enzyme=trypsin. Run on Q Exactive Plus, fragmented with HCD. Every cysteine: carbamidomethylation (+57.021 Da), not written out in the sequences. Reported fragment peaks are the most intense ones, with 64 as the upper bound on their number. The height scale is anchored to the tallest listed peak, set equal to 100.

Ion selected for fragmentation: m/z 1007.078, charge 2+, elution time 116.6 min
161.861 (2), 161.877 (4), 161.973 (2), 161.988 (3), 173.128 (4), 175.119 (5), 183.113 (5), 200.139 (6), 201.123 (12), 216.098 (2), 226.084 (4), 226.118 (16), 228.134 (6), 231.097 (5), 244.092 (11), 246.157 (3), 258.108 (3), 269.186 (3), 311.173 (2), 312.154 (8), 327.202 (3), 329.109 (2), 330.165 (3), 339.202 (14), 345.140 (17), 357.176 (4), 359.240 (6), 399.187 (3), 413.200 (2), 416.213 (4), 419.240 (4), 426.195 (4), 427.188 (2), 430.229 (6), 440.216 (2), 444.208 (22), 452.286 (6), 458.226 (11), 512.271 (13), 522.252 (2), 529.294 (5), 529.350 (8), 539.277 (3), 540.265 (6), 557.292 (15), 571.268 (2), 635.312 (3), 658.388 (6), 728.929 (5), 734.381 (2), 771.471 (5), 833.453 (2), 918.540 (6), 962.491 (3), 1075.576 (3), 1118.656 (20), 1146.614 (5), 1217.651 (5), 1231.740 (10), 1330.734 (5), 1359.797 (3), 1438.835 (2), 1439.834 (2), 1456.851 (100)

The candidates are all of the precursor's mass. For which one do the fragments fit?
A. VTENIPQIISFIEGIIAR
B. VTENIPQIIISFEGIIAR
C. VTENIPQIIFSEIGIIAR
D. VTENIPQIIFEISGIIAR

Answer: A, VTENIPQIISFIEGIIAR.

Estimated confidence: 99%
Identified fragments:
  173.13 a2+
  175.12 y1+
  183.11 b2-H2O+
  200.14 internal-NI-CO
  201.12 b2+
  216.10 internal-EN-CO
  226.08 internal-EN-H2O
  226.12 internal-PQ
  228.13 internal-NI
  231.10 internal-TE
  244.09 internal-EN
  246.16 y2+
  312.15 b3-H2O+
  330.17 b3+
  339.20 internal-IPQ
  345.14 internal-TEN
  357.18 internal-ENI
  359.24 y3+
  416.21 a4+
  426.20 b4-H2O+
  444.21 b4+
  452.29 internal-IPQI
  458.23 internal-TENI
  529.29 a5+
  529.35 y5+
  539.28 b5-H2O+
  540.27 b5-NH3+
  557.29 b5+
  658.39 y6+
  728.93 y13++
  771.47 y7+
  918.54 y8+
  1118.66 y10+
  1231.74 y11+
  1359.80 y12+
  1438.84 y13-H2O+
  1439.83 y13-NH3+
  1456.85 y13+
Likely interfering peptide: GEAIEAILAALEVVSEPFR/2 at m/z 1007.55, with b3+ 258.11, y3+ 419.24, b6+ 571.27, y5+ 635.31, y6+ 734.38, y7+ 833.45, y8+ 962.49, y9+ 1075.58, y10+ 1146.61, y11+ 1217.65, y12+ 1330.73